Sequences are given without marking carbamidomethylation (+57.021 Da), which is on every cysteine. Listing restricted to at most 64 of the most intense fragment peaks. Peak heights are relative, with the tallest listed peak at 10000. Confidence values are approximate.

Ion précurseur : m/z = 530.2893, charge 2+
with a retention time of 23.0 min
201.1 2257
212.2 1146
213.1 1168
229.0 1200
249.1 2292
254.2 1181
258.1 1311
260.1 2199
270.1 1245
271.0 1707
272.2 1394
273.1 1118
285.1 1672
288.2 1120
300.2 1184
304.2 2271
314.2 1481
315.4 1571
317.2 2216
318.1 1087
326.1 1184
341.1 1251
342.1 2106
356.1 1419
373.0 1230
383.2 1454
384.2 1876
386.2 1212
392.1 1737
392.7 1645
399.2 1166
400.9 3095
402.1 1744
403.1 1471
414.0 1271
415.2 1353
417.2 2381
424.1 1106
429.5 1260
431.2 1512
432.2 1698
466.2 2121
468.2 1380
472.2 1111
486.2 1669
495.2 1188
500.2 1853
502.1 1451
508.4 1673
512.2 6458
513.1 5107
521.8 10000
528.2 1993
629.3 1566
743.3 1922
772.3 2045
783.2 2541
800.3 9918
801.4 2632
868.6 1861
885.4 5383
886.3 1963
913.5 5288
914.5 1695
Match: RNAWTNGLK
Probability: 0.99
Runners-up: n/a
Mods: none; Elemental formula: C46H74N16O13; Theoretical neutral mass: 1058.5621 Da; Precursor error: +1.8 ppm; Protein: Phosphoserine phosphatase (serB, P94512); Protein positions: 97-105; Stretches of unproven order: R1-N2
Peak assignments: 260.1 -> y2 | 271.0 -> b2 | 314.2 -> a3 | 317.2 -> y3 | 342.1 -> b3 | 400.9 -> b7++ | 431.2 -> y4 | 528.2 -> b4 | 629.3 -> b5 | 743.3 -> b6 | 800.3 -> b7 | 801.4 -> b7 13C | 885.4 -> a8 or y8-H2O | 913.5 -> b8 | 914.5 -> b8 13C

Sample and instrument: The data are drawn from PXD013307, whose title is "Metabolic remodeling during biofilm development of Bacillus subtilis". Taxonomy: Bacillus subtilis subsp. subtilis NCIB 3610 = ATCC 6051 = DSM 10. Conditions of this sample: strain: NCIB 3610; material: pellicle biofilm cells; time: 32 h. The sample was digested using trypsin. These are HCD spectra. Expect fragment mass errors of up to 0.5 m/z.